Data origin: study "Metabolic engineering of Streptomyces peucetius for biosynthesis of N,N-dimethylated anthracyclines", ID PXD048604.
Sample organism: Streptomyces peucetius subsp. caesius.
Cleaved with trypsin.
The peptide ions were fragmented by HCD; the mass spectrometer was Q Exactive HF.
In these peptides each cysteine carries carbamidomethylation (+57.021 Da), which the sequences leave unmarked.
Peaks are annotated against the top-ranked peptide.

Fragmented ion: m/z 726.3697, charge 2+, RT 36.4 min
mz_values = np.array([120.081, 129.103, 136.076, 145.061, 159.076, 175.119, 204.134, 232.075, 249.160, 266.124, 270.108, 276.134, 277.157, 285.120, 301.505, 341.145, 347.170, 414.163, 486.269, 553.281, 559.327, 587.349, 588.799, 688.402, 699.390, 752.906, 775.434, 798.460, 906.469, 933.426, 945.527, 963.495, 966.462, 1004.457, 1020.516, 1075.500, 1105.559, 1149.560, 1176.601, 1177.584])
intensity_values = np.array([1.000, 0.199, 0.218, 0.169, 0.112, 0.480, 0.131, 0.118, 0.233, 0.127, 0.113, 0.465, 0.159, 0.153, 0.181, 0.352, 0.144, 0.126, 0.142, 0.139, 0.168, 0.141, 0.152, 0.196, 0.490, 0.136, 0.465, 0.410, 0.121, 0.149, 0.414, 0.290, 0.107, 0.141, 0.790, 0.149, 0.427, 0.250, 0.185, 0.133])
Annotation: 204.134 (y2), 486.269 (y5), 699.390 (y7), 798.460 (y8), 945.527 (y9), 1105.559 (y10), 553.281 (y10²⁺), 1176.601 (y11), 588.799 (y11²⁺), 276.134 (b3), 347.170 (b4), 966.462 (b9), 129.103 (y1-H2O), 232.075 (internal AC), 120.081 (Imm-F)
Sequence: AGFACFVGRPNAGK (prob. 0.99)
Backbone bonds with an ion: 7 of 13
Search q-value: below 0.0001
From protein: GTPase Era (era, A0ABY6I551)
Species: Streptomyces peucetius
Observed mass: 1450.725 Da
Residues whose order the peaks leave open: A1-F3, G8-R9, P10-A12, G13-K14
Likely also present: SGGTEGGMSTGELLR, 2+, precursor 726.34. Ions: 145.061 (b2), 175.119 (y1), 587.349 (y5), 688.402 (y6), 775.434 (y7), 906.469 (y8), 963.495 (y9), 1020.516 (y10), 1149.560 (y11)